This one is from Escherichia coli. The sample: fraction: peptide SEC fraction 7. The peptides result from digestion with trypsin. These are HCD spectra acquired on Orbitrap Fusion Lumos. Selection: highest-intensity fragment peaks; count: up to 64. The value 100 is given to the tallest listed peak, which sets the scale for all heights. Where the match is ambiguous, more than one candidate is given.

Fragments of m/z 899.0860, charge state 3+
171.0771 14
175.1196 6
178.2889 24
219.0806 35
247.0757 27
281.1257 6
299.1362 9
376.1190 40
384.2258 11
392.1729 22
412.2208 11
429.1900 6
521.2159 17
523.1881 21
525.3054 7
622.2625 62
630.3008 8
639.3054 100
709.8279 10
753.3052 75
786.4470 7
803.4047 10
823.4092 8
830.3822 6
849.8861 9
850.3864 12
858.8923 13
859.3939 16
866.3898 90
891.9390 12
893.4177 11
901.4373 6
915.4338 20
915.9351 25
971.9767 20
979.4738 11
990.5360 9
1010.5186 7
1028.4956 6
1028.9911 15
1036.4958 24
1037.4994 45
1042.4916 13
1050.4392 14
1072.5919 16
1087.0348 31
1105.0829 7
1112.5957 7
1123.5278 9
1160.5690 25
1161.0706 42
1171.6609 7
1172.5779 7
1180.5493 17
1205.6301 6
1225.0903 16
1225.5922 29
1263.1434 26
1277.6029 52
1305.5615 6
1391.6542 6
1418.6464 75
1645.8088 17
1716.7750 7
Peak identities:
| m/z | ion |
|---|---|
| 175.1196 | y1 |
| 392.1729 | y3 |
| 521.2159 | y4 |
| 753.3052 | y6 |
| 866.3898 | y7 |
| 979.4738 | y8 |
| 1036.4958 | y9 |
| 1123.5278 | y10 |
| 1180.5493 | y11 |
| 1277.6029 | y12 |
| 639.3054 | y12^2+ |
| 1645.8088 | y16 |
| 823.4092 | y16^2+ |
| 891.9390 | y17^2+ |
| 1087.0348 | y20^2+ |
| 1160.5690 | y21^2+ |
| 1225.0903 | y22^2+ |
| 247.0757 | b2 |
| 376.1190 | b3 |
| 523.1881 | b4 |
| 622.2625 | b5 |
| 1050.4392 | b8 |
| 1305.5615 | b11 |
| 1418.6464 | b12 |
| 709.8279 | b12^2+ |
| 830.3822 | b15^2+ |
| 1716.7750 | b16 |
| 858.8923 | b16^2+ |
| 915.4338 | b17^2+ |
| 971.9767 | b18^2+ |
| 1037.4994 | b19^2+ |
| 630.3008 | y12-H2O^2+ |
| 849.8861 | b16-H2O^2+ |
| 850.3864 | b16-NH3^2+ |
| 1028.4956 | b19-H2O^2+ |
| 1028.9911 | b19-NH3^2+ |
| 219.0806 | a2 |
| 893.4177 | p-NH3^3+ |
| 299.1362 | int PGSG |
| 412.2208 | int PGSGI |
| 429.1900 | int QYH |
| 525.3054 | int PGSGIL |
| 859.3939 | b16^2+ 13C |
| 915.9351 | b17^2+ 13C |
| 1161.0706 | y21^2+ 13C |
| 1225.5922 | y22^2+ 13C |
Candidates, best first:
1. DMEFVQYHPTGLPGSGILMTEGC(+57.02)R	0.99
Modified residues: carbamidomethylation on C23 | Formula: C116H179N31O37S3 | Precursor error: +4.5 ppm | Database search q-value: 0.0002 | Protein: Fumarate reductase flavoprotein subunit (frdA, P00363) | Residues: 226-249 | Organism: Escherichia coli | Observed mass: 2694.236 Da